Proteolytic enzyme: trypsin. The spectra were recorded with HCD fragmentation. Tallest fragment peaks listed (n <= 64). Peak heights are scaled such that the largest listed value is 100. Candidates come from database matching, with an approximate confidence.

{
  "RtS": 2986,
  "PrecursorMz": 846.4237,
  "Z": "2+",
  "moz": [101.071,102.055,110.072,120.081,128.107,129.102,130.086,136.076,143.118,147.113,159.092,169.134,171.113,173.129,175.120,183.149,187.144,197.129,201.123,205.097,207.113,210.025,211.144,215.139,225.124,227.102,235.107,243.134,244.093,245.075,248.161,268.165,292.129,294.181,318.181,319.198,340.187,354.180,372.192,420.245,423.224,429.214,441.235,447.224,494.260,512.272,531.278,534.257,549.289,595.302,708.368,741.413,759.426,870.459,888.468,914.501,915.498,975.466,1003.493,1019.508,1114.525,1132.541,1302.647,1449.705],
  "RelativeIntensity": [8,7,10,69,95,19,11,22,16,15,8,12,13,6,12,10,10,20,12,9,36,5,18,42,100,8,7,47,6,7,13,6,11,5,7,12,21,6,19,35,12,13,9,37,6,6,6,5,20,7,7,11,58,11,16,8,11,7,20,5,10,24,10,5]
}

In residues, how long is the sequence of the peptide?
It has 15 residues.

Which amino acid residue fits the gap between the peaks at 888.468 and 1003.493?
The interval measures 115.025 and matches aspartate (D), residue mass 115.027.

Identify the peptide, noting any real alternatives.
(ac)-LSFGLEDEPLETATK
Certainty: 99%

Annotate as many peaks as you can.
147.11 = y1; 248.16 = y2; 319.20 = y3; 420.25 = y4; 549.29 = y5; 759.43 = y7; 888.47 = y8; 1003.49 = y9; 1132.54 = y10; 1302.65 = y12; 1449.71 = y13; 243.13 = b2; 447.22 = b4; 129.10 = y1-H2O; 130.09 = y1-NH3; 531.28 = y5-H2O; 741.41 = y7-H2O; 870.46 = y8-H2O; 1114.53 = y10-H2O; 225.12 = b2-H2O; 372.19 = b3-H2O; 429.21 = b4-H2O; 128.11 = a1; 215.14 = a2; 143.12 = GL-CO internal; 171.11 = GL internal; 183.15 = PL-CO internal; 205.10 = FG internal; 207.11 = SF-CO internal; 211.14 = PL internal; 227.10 = EP internal; 235.11 = SF internal; 245.08 = ED internal; 292.13 = SFG internal; 318.18 = FGL internal; 340.19 = EPL internal; 441.24 = PLET internal; 512.27 = PLETA internal; 102.06 = immonium E; 120.08 = immonium F

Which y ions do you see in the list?
y1, y2, y3, y4, y5, y7, y8, y9, y10, y12 and y13.

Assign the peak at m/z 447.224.
m/z: 447.224 | Ion: b4 | Description: the first 4 residues (LSFG), charge 1+

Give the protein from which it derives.
Erlin-2 (ERLIN2, O94905), residues 323 to 337.

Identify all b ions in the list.
b2 and b4.